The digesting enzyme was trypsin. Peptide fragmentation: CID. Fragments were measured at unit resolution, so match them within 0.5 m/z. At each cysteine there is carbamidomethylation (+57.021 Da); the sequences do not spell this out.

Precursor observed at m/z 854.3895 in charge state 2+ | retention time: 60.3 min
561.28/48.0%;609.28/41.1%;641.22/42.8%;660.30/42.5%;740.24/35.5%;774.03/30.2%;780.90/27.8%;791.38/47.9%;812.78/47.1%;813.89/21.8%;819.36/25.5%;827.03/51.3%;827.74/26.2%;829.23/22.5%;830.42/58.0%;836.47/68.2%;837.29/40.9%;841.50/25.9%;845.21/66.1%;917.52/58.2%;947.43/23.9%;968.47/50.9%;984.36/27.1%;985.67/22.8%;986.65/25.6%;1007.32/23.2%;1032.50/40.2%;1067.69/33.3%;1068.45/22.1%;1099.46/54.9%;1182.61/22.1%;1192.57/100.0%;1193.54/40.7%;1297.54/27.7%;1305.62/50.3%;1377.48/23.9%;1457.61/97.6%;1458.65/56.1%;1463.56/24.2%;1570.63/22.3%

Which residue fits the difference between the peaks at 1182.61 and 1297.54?
The gap equals 114.93 and corresponds to aspartate (D), which has a residue mass of 115.03.

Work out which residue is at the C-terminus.
It is lysine (K).

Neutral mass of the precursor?
Taking the proton mass 1.00728 off the m/z and then multiplying by 2 gives 1706.764 Da.

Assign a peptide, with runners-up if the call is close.
HICDDVLMDYDALK - 99%

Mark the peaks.
609.28 -> y5; 641.22 -> b5; 740.24 -> b6; 845.21 -> p-H2O++; 968.47 -> y8; 984.36 -> b8; 1067.69 -> y9; 1099.46 -> b9; 1182.61 -> y10; 1297.54 -> y11; 1377.48 -> b11; 1457.61 -> y12; 1458.65 -> y12 iso1; 1570.63 -> y13